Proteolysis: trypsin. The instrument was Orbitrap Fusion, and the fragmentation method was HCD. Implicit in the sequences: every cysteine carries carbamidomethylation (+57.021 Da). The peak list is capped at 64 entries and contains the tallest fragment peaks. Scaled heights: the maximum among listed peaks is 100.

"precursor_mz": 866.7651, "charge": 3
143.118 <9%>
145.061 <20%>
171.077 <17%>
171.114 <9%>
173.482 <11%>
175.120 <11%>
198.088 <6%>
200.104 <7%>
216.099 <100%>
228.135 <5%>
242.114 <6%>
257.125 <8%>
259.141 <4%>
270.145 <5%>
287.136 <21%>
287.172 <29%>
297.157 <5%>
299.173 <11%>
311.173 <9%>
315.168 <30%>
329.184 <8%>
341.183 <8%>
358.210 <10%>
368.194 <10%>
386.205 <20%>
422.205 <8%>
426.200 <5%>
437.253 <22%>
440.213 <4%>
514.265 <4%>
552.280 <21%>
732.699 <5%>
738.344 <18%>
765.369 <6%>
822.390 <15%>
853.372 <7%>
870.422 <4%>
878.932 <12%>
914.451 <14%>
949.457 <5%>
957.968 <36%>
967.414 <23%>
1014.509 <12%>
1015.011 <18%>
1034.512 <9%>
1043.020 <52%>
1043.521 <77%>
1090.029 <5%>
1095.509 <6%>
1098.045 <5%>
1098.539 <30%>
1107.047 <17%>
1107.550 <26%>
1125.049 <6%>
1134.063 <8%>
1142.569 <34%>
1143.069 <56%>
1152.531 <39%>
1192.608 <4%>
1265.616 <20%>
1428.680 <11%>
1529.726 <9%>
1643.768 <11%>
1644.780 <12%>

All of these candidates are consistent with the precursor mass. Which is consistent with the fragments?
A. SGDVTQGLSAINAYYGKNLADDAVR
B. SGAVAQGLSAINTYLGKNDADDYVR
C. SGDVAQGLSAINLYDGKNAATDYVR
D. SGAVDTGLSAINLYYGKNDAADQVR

Chosen: B (SGAVAQGLSAINTYLGKNDADDYVR).

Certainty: 0.99
Assigned peaks:
m/z 175.12: y1
m/z 437.25: y3
m/z 552.28: y4
m/z 738.34: y6
m/z 853.37: y7
m/z 967.41: y8
m/z 1095.51: y9
m/z 1152.53: y10
m/z 1265.62: y11
m/z 1428.68: y12
m/z 1529.73: y13
m/z 765.37: y13 2+
m/z 1643.77: y14
m/z 822.39: y14 2+
m/z 878.93: y15 2+
m/z 914.45: y16 2+
m/z 957.97: y17 2+
m/z 1014.51: y18 2+
m/z 1043.02: y19 2+
m/z 1107.05: y20 2+
m/z 1142.57: y21 2+
m/z 145.06: b2
m/z 216.10: b3
m/z 315.17: b4
m/z 386.21: b5
m/z 514.27: b6
m/z 870.42: y15-NH3 2+
m/z 949.46: y17-NH3 2+
m/z 1034.51: y19-NH3 2+
m/z 1098.05: y20-H2O 2+
m/z 1098.54: y20-NH3 2+
m/z 1134.06: y21-NH3 2+
m/z 198.09: b3-H2O
m/z 297.16: b4-H2O
m/z 368.19: b5-H2O
m/z 1015.01: b21-H2O 2+
m/z 287.17: a4
m/z 358.21: a5
m/z 143.12: int(AV-CO)
m/z 171.11: int(AV)
m/z 200.10: int(AQ)
m/z 228.14: int(IN)
m/z 257.13: int(AQG)
m/z 299.17: int(VAQ)
m/z 311.17: int(INT-H2O)
m/z 329.18: int(INT)
m/z 1043.52: y19 2+ M+1
m/z 1107.55: y20 2+ M+1
m/z 1143.07: y21 2+ M+1
m/z 1644.78: y14 M+1